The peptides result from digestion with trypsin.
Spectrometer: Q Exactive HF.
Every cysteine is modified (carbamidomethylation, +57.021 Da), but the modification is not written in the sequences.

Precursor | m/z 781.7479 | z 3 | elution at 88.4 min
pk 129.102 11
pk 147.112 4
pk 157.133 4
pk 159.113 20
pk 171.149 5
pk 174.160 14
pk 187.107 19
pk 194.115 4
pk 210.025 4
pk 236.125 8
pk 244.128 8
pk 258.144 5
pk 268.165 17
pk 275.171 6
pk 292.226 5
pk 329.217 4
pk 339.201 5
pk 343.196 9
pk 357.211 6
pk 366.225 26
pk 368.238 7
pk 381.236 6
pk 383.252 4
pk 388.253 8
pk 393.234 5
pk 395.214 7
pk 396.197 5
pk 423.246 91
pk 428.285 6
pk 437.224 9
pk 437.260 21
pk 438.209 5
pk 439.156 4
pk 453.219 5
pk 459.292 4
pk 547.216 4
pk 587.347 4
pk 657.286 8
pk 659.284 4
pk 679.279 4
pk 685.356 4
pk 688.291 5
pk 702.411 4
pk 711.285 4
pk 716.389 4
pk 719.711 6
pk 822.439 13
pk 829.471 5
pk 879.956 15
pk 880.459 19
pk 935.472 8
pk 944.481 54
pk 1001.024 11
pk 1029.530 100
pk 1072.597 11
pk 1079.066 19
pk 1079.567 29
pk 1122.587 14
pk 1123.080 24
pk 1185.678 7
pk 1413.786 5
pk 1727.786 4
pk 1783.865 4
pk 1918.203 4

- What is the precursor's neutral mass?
  (m/z − 1.00728) × 3 = 2342.222 Da.

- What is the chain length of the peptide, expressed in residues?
  It has 21 residues.

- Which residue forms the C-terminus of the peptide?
  K (lysine).

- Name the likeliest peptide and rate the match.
  VSVGIEDTEDLLKDIEQALQK
Reliability: 0.99

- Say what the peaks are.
  147.11 is y1; 275.17 is y2; 388.25 is y3; 459.29 is y4; 587.35 is y5; 716.39 is y6; 829.47 is y7; 1072.60 is y9; 1185.68 is y10; 1413.79 is y12; 822.44 is y14++; 879.96 is y15++; 944.48 is y16++; 1001.02 is y17++; 1029.53 is y18++; 1079.07 is y19++; 719.71 is y19+++; 1122.59 is y20++; 187.11 is b2; 343.20 is b4; 129.10 is y1-H2O; 258.14 is y2-NH3; 935.47 is y16-H2O++; 268.17 is b3-H2O; 159.11 is a2; 244.13 is KD internal; 357.21 is LKD internal; 880.46 is y15++ isotope; 1079.57 is y19++ isotope; 1123.08 is y20++ isotope